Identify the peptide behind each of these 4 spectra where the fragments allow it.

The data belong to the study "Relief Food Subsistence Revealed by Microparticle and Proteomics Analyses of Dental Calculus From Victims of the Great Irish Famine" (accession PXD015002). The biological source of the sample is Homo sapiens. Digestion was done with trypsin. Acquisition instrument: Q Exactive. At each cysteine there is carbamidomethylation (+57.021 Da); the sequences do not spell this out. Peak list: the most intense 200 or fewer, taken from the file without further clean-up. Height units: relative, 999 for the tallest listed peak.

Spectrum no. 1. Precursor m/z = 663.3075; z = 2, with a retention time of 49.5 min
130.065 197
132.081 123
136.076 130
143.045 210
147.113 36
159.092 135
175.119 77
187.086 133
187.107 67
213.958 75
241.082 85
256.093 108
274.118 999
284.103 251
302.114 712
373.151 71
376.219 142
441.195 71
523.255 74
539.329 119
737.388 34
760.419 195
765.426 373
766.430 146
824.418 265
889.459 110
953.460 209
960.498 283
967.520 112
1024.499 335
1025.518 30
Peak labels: 274.12 (a2) | 302.11 (b2) | 1024.50 (y9) | 960.50 (y9-CH4SO) | 824.42 (y7) | 284.10 (b2-H2O) | 953.46 (y8) | 760.42 (y7-CH4SO) | 376.22 (y3) | 159.09 (Imm-W) | 889.46 (y8-CH4SO) | 523.26 (y4) | 373.15 (b3) | 147.11 (y1) | 737.39 (y6)
Proposed sequence: DWAESTLM(ox)TQK, probability 99%

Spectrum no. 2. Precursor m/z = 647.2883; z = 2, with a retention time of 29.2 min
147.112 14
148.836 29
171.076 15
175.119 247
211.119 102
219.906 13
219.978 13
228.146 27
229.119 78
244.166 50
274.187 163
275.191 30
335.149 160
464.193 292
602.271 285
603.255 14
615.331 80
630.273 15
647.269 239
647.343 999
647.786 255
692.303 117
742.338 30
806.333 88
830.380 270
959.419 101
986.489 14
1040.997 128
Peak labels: 464.19 (y3) | 602.27 (b5) | 830.38 (b7) | 175.12 (y1) | 335.15 (y2) | 692.30 (y5) | 211.12 (b2-NH3) | 959.42 (b8) | 229.12 (int DI) | 228.15 (b2) | 603.26 (y9-NH3++)
Proposed sequence: ARCVDIDECR, probability 98%

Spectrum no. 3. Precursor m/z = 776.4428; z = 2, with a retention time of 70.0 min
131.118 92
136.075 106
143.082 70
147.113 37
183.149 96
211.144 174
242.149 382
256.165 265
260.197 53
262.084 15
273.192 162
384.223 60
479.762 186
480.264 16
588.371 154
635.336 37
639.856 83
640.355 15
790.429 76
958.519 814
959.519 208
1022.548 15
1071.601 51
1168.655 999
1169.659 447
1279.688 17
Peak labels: nothing assigned
Proposed sequence: unassigned

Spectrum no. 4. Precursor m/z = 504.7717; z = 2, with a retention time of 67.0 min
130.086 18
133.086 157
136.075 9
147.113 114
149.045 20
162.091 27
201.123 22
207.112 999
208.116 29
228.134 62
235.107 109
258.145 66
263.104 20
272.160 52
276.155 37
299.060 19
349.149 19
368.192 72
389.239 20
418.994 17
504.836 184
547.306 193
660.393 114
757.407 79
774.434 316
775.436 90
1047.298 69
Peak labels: 207.11 (a2) | 774.43 (y7) | 547.31 (y5) | 660.39 (y6) | 147.11 (y1) | 235.11 (b2) | 775.44 (y7 isotope) | 757.41 (y7-NH3) | 258.15 (y2-H2O) | 228.13 (int NL) | 272.16 (int LSA) | 276.16 (y2) | 208.12 (a2 isotope) | 201.12 (int LS) | 389.24 (y3) | 349.15 (b3) | 130.09 (y1-NH3)
Proposed sequence: SFNLSALEK, probability 95%